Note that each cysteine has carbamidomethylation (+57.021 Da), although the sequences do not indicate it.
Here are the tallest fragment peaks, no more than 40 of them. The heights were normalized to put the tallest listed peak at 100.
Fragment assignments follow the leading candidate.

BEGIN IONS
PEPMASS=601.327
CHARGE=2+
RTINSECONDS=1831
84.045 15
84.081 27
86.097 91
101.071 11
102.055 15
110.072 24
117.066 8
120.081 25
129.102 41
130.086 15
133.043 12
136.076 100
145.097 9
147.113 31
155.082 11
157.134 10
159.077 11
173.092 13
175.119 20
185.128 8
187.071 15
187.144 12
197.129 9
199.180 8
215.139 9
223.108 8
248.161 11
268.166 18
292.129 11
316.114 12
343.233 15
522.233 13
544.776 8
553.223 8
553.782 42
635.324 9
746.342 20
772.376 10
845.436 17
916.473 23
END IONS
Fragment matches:
84.08	immonium K-NH3
86.10	immonium L/I
129.10	y1-H2O
130.09	y1-NH3
145.10	a2
147.11	y1
155.08	b2-H2O
173.09	b2
268.17	b3-H2O
343.23	y3
845.44	y8
916.47	y9
Candidates, best first:
  ATLANDTTAPVK (prob. 90%)
Modifications: none | Elemental formula: C51H88N14O19 | Calculated mass: 1200.6350 Da | Protein match: Uncharacterized protein (GL50803_0021048, A8BDT1) | Protein's organism: Giardia intestinalis | Order taken from the database: A1-T2, N5-A9, P10-V11

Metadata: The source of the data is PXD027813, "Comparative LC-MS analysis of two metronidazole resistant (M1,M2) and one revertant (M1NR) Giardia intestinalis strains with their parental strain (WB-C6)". The sample was sourced from Giardia lamblia ATCC 50803. Sample conditions: material: trophozoite cells; medium: TYI-S-33; strain: WB-C6; genotype: parental, metronidazole sensitive. Digestion enzyme: trypsin. Data were collected with HCD fragmentation on Q Exactive Plus.